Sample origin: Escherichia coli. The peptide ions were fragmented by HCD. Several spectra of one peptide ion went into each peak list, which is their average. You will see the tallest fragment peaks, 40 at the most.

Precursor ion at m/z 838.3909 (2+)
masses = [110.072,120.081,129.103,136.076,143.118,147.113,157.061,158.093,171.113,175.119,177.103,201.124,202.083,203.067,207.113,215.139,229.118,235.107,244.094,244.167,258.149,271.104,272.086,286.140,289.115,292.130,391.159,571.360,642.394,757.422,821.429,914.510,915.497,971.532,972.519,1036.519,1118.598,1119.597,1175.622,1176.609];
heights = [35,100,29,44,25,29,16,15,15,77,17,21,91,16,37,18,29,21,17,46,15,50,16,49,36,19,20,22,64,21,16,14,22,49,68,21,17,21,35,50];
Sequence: SNSFGFGGTN[Deamidated]ATLVM[Oxidation]R
Estimated confidence: high
Modified residues: deamidation on N10 and oxidation on M15 | Calculated monoisotopic mass: 1674.7672 Da | Bond coverage: 5 of 15 | From protein: 3-oxoacyl-[acyl-carrier-protein] synthase 1 (fabB, P0A953) | Taxon: Escherichia coli | Residues whose order the peaks leave open: S1-N2, F4-F6, G7-T9, N10-M15
Fragment ions: Imm-F (120.08), b2 (202.08), y1 (175.12), y10-CH4SO (972.52), y6-CH4SO (642.39), b3-H2O (271.10), y12-CH4SO (1176.61), b3 (289.12), y9-CH4SO (915.50), y5-CH4SO (571.36), y11-CH4SO (1119.60), y10 (1036.52), y7-CH4SO (757.42), int(SFG) (292.13), b3-NH3 (272.09), y7 (821.43), y1-NH3 (158.09)